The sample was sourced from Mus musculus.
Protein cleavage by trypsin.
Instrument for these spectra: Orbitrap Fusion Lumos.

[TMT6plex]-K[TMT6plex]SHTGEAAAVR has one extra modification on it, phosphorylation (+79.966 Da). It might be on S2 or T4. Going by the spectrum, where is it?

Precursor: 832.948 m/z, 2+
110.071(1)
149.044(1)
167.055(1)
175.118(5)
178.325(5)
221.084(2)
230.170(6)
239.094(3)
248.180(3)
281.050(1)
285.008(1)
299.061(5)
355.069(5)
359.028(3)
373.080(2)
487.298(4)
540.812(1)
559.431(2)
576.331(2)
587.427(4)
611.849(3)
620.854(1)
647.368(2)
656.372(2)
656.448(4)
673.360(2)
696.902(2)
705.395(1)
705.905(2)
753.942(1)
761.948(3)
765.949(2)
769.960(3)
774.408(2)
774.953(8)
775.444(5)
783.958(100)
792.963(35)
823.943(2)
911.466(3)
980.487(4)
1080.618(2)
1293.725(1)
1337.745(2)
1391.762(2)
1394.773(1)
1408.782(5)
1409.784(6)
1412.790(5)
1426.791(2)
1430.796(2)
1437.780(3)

Site = S2; peptide = [TMT6plex]-K[TMT6plex]S[Phospho]HTGEAAAVR. Modification at S2 explains y_8 at 774.408 and y_9 at 911.466; modification at T4 does not.

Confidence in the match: 99%
What each peak is: 175.118 y_1 +R, 487.298 y_5, 673.360 y_7 +GE, 774.408 y_8 +T, 911.466 y_9 +H, 587.427 b_1 +[TMT6plex]-K[TMT6plex], 980.487 y_10-H3PO4, 656.448 b_2-H3PO4, 1080.618 b_6-H3PO4, 540.812 b_6-H3PO4^2+, 576.331 b_7-H3PO4^2+, 611.849 b_8-H3PO4^2+, 1293.725 b_9-H3PO4, 647.368 b_9-H3PO4^2+, 696.902 b_10-H3PO4^2+, 559.431 a_1, 783.958 precursor-H3PO4^2+, 823.943 precursor-H2O^2+, 110.071 immonium H, 230.170 cleaved tag